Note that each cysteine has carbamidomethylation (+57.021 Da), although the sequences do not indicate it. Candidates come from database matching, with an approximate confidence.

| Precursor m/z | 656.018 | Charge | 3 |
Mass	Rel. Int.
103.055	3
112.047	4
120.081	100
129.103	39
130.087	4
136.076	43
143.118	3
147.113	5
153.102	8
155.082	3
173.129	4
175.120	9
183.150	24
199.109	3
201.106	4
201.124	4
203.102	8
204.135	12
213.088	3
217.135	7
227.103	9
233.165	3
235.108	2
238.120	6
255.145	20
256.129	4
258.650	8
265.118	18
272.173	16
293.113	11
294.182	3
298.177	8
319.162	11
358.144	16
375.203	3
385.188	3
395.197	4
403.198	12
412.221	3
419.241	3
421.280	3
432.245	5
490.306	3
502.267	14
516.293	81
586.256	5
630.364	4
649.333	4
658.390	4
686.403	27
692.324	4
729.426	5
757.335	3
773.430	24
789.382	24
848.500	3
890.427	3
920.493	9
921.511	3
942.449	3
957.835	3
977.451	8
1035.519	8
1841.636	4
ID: KVPGTFVFLSTPMEIDGK
P(correct): 99%
Other candidates: none found
Modified residues: none
Theoretical neutral mass: 1965.0281 Da
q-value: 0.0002
Source protein: M20/M25/M40 family peptidase (TPE_0674, S5ZST7)
Marked peaks:
120.081: imm F
129.103: y1-H2O
130.087: y1-NH3
147.113: y1
204.135: y2
238.120: int(PGT-H2O)
256.129: int(PGT)
319.162: y3
358.144: int(PME)
395.197: y7 2+
403.198: int(PGTF)
432.245: y4
502.267: int(PGTFV)
586.256: int(PMEID)
630.364: b6
649.333: int(PGTFVF)
692.324: y6
729.426: b7
789.382: y7
890.427: y8
977.451: y9

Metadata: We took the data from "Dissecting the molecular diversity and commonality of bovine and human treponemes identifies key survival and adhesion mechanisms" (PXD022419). Sample conditions: organism: Treponema pedis; material: cell pellet. Proteins were digested with trypsin. Mass spectrometer used: Q Exactive.